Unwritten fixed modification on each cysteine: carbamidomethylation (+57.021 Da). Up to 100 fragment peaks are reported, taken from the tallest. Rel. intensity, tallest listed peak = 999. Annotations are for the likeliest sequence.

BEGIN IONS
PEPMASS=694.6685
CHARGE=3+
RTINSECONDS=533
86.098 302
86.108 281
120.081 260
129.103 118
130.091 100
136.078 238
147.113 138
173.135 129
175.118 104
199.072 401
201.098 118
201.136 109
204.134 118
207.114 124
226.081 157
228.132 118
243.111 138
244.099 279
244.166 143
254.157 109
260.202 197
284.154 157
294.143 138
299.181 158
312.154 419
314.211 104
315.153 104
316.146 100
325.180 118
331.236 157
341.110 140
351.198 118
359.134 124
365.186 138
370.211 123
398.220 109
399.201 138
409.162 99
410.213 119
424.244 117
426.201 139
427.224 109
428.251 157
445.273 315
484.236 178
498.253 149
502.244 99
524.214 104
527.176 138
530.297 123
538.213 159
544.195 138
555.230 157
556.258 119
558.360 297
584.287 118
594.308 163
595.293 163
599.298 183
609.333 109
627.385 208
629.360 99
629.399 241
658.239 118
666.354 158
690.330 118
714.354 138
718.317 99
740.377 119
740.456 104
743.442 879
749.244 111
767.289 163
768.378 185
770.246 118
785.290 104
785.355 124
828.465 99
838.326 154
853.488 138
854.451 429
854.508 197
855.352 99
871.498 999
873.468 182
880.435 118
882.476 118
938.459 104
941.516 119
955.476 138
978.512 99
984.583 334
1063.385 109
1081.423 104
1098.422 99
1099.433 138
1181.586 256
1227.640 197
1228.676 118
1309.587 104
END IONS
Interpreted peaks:
* 147.113 = y1
* 260.202 = y2
* 331.236 = y3
* 445.273 = y4
* 558.360 = y5
* 629.399 = y6
* 743.442 = y7
* 871.498 = y8
* 984.583 = y9
* 199.072 = b2
* 312.154 = b3
* 426.201 = b4
* 555.230 = b5
* 855.352 = b8
* 1098.422 = b10
* 129.103 = y1-H2O
* 314.211 = y3-NH3
* 428.251 = y4-NH3
* 294.143 = b3-H2O
* 538.213 = b5-NH3
* 767.289 = b7-NH3
* 838.326 = b8-NH3
* 1081.423 = b10-NH3
* 370.211 = int. AINA
* 86.098 = immonium L/I
Likeliest peptide: TN(-17.03)LNENDANEIQNAINALK, moderate

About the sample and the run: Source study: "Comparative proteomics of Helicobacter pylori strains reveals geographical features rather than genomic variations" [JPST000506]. The sample: organism: Helicobacter pylori. Cleavage enzyme: trypsin.